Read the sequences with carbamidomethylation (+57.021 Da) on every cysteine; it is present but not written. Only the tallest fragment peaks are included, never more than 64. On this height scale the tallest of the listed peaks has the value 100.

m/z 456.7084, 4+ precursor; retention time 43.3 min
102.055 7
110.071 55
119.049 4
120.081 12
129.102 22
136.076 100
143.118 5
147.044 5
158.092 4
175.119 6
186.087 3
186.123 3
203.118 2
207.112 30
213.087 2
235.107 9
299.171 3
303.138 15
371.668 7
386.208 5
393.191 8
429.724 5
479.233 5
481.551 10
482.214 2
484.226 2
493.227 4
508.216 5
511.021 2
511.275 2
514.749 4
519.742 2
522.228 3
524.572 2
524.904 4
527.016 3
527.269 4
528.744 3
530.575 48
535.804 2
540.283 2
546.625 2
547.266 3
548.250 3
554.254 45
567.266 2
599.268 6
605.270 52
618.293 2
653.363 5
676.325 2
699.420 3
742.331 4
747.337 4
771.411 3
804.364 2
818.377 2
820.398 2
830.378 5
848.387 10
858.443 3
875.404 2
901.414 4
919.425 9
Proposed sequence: YAFGRADEATHPDSMR
How sure: firm
Mods: none
Formula: C77H114N24O26S
Calculated monoisotopic mass: 1822.8057 Da
Error: -0.6 ppm
Matched intensity: 71%
Bond coverage: 9 of 15
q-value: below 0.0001
Annotation:
102.055 7 imm E
110.071 55 imm H
119.049 4 ?
120.081 12 imm F
129.102 22 ?
136.076 100 imm Y
143.118 5 ?
147.044 5 ?
158.092 4 y1-NH3
175.119 6 y1
186.087 3 ?
186.123 3 ?
203.118 2 ?
207.112 30 a2
213.087 2 int(PD)
235.107 9 b2
299.171 3 ?
303.138 15 y5++
371.668 7 y6++
386.208 5 ?
393.191 8 y3
429.724 5 ?
479.233 5 ?
481.551 10 y13+++
482.214 2 b9-H2O++
484.226 2 ?
493.227 4 ?
508.216 5 y4
511.021 2 ?
511.275 2 ?
514.749 4 ?
519.742 2 ?
522.228 3 y9++
524.572 2 ?
524.904 4 ?
527.016 3 ?
527.269 4 ?
528.744 3 ?
530.575 48 y14+++
535.804 2 ?
540.283 2 ?
546.625 2 ?
547.266 3 ?
548.250 3 ?
554.254 45 y15+++
567.266 2 ?
599.268 6 ?
605.270 52 y5
618.293 2 ?
653.363 5 ?
676.325 2 ?
699.420 3 ?
742.331 4 y6
747.337 4 ?
771.411 3 ?
804.364 2 ?
818.377 2 ?
820.398 2 ?
830.378 5 ?
848.387 10 ?
858.443 3 ?
875.404 2 ?
901.414 4 ?
919.425 9 ?

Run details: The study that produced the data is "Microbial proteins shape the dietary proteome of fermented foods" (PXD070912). Sample conditions: material: tempeh; extract: SDS lysate, S-Trap tryptic peptides. Enzymatic digestion was performed using trypsin. Precursors were fragmented using HCD; instrument: Orbitrap Exploris 480.